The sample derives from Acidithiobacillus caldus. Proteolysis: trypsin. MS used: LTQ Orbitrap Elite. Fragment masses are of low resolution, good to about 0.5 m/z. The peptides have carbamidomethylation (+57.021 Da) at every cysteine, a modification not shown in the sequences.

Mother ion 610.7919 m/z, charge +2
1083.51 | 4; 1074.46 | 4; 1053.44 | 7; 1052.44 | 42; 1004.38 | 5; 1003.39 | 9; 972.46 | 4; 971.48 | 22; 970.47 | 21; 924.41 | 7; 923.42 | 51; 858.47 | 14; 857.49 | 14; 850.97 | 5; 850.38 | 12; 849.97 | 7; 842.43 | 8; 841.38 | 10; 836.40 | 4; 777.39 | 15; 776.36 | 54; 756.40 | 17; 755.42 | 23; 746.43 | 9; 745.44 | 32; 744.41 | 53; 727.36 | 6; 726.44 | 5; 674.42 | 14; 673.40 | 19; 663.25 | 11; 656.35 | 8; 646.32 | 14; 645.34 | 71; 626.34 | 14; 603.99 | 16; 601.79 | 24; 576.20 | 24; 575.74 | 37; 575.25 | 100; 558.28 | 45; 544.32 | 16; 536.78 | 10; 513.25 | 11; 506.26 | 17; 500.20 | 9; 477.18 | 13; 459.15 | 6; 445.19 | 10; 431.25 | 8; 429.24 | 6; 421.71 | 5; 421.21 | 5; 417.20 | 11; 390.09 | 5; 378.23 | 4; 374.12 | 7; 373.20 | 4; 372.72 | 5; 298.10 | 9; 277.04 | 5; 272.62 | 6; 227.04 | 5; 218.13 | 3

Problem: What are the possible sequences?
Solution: {"APEFMSPGWAK": "very high, 99%"}

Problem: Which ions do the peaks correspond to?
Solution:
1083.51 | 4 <n/a>; 1074.46 | 4 <b10>; 1053.44 | 7 <y9 M+1>; 1052.44 | 42 <y9>; 1004.38 | 5 <b9 M+1>; 1003.39 | 9 <b9>; 972.46 | 4 <n/a>; 971.48 | 22 <n/a>; 970.47 | 21 <n/a>; 924.41 | 7 <y8 M+1>; 923.42 | 51 <y8>; 858.47 | 14 <n/a>; 857.49 | 14 <n/a>; 850.97 | 5 <n/a>; 850.38 | 12 <n/a>; 849.97 | 7 <n/a>; 842.43 | 8 <n/a>; 841.38 | 10 <n/a>; 836.40 | 4 <n/a>; 777.39 | 15 <y7 M+1>; 776.36 | 54 <y7>; 756.40 | 17 <n/a>; 755.42 | 23 <n/a>; 746.43 | 9 <n/a>; 745.44 | 32 <n/a>; 744.41 | 53 <n/a>; 727.36 | 6 <n/a>; 726.44 | 5 <n/a>; 674.42 | 14 <n/a>; 673.40 | 19 <n/a>; 663.25 | 11 <b6>; 656.35 | 8 <n/a>; 646.32 | 14 <y6 M+1>; 645.34 | 71 <y6>; 626.34 | 14 <n/a>; 603.99 | 16 <n/a>; 601.79 | 24 <parent-H2O++>; 576.20 | 24 <n/a>; 575.74 | 37 <n/a>; 575.25 | 100 <y10++>; 558.28 | 45 <y5>; 544.32 | 16 <n/a>; 536.78 | 10 <n/a>; 513.25 | 11 <n/a>; 506.26 | 17 <n/a>; 500.20 | 9 <n/a>; 477.18 | 13 <n/a>; 459.15 | 6 <n/a>; 445.19 | 10 <b4>; 431.25 | 8 <n/a>; 429.24 | 6 <n/a>; 421.71 | 5 <n/a>; 421.21 | 5 <n/a>; 417.20 | 11 <a4>; 390.09 | 5 <n/a>; 378.23 | 4 <n/a>; 374.12 | 7 <n/a>; 373.20 | 4 <n/a>; 372.72 | 5 <n/a>; 298.10 | 9 <b3>; 277.04 | 5 <n/a>; 272.62 | 6 <n/a>; 227.04 | 5 <n/a>; 218.13 | 3 <y2>

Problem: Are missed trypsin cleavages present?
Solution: Count: 0.

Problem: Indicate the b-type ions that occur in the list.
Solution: b3, b4, b6, b9 and b10.

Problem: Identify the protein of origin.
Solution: Uncharacterized protein (BAE27_09435, A0A1E7YLQ5), residues 26 to 36 (not unique: other genes encoding it, 1).

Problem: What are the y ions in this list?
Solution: y2, y5, y6, y7, y8, y9 and y10.